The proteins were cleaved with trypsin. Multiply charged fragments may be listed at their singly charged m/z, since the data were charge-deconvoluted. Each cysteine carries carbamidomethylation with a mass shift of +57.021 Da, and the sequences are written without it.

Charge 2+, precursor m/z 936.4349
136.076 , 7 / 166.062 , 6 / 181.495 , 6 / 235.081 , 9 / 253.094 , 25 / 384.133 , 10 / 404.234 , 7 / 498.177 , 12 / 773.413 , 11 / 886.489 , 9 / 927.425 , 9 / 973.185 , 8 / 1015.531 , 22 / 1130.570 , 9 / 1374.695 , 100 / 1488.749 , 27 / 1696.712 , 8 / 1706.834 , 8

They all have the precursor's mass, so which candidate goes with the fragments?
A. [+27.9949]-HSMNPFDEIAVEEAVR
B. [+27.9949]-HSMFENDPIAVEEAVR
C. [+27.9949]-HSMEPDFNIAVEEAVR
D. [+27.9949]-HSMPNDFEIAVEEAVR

A: [+27.9949]-HSMNPFDEIAVEEAVR. b and y ions with a match: 11 for A, 7 for B, 7 for C and 8 for D.

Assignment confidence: strong
Peak annotations:
ion	m/z
b1	166.062
b2-H2O	235.081
b2	253.094
b3	384.133
b4	498.177
y7	773.413
y8	886.489
p-H2O^2+	927.425
y9	1015.531
y10	1130.570
y12	1374.695
y13	1488.749
y15	1706.834